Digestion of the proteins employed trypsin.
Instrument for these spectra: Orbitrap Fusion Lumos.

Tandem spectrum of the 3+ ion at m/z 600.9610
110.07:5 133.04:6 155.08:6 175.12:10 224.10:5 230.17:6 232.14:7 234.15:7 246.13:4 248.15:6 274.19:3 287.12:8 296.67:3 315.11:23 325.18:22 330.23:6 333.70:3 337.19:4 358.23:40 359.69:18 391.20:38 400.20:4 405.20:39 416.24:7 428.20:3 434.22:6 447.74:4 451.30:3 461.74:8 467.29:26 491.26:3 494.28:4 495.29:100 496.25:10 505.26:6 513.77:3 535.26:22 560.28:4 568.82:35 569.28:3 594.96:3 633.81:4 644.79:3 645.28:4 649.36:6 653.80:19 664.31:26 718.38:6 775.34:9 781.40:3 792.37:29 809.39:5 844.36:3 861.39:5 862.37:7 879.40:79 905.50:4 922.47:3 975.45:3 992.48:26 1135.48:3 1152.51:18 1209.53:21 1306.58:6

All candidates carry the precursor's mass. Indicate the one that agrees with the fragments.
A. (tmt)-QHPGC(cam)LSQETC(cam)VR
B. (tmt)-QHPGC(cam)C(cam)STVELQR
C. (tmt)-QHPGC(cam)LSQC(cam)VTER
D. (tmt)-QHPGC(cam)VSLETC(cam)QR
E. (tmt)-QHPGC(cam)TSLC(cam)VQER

Option A.

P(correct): 99%
Annotated peaks:
m/z 110.07: immonium H
m/z 133.04: immonium C(cam)
m/z 155.08: int PG
m/z 175.12: y1
m/z 230.17: intact tag
m/z 248.15: b2++
m/z 274.19: y2
m/z 296.67: b3++
m/z 315.11: int PGC(cam)
m/z 325.18: b4++
m/z 330.23: a1
m/z 358.23: b1
m/z 405.20: b5++
m/z 428.20: int PGC(cam)L
m/z 434.22: y3
m/z 461.74: b6++
m/z 467.29: a2
m/z 495.29: b2
m/z 496.25: b7-H2O++
m/z 505.26: b7++
m/z 535.26: y4
m/z 560.28: b8-H2O++
m/z 569.28: b8++
m/z 594.96: p-H2O+++
m/z 633.81: b9++
m/z 644.79: y11-H2O++
m/z 645.28: y11-NH3++
m/z 649.36: b4
m/z 653.80: y11++
m/z 664.31: y5
m/z 775.34: y6-NH3
m/z 781.40: a5
m/z 792.37: y6
m/z 809.39: b5
m/z 861.39: y7-H2O
m/z 862.37: y7-NH3
m/z 879.40: y7
m/z 922.47: b6
m/z 975.45: y8-NH3
m/z 992.48: y8
m/z 1135.48: y9-NH3
m/z 1152.51: y9
m/z 1209.53: y10
m/z 1306.58: y11